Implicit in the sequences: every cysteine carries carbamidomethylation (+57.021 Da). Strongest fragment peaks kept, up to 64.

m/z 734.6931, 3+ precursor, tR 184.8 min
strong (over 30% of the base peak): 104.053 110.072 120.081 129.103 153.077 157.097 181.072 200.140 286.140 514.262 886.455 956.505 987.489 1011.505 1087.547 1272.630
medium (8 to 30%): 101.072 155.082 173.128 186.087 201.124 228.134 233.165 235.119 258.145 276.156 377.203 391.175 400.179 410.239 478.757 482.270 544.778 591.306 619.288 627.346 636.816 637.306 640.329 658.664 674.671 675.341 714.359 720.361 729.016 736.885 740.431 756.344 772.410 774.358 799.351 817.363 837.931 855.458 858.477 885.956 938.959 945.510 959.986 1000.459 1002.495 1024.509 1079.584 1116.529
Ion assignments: Q immonium at 101.072, M immonium at 104.053, H immonium at 110.072, F immonium at 120.081, y1-18 at 129.103, a1 at 153.077, internal PG at 155.082, internal SI-28 at 173.128, b1 at 181.072, internal GQ at 186.087, internal SI at 201.124, y2-18 at 258.145, y2 at 276.156, y3 at 377.203, b7-18^2 at 400.179, y8^2 at 478.757, y4 at 514.262, y5 at 627.346, y11^2 at 636.816, y18^3 at 674.671, prec-17^3 at 729.016, y6 at 740.431, b7-18 at 799.351, b7 at 817.363, y7 at 855.458, y8 at 956.505, y18-18^2 at 1002.495, y18^2 at 1011.505, y9 at 1087.547, y11 at 1272.630
Peptide matches: {"(carb)-HPGFFTSIGQMTDLIHTEK": "99%"}
Modified residues: carbamylation on the N-terminus; Chemical formula: C98H148N26O30S; Calculated mass: 2201.0575 Da; Error: -0.0 ppm; Bond coverage: 11 of 18; Protein: Prolyl 4-hydroxylase subunit alpha-1 (P4HA1, P13674); Position in protein: 18-36; Taxon: Homo sapiens; Precursor neutral mass: 2201.057 Da

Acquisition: The sample was prepared from Homo sapiens. Recorded for this sample: material: cells; strain: 143B.TK- and its rho0 derivative (mixed); method: SILAC labelling, Q Exactive; silac mix: rho0 cells versus parental 143B.TK- cells. Fragmentation: HCD.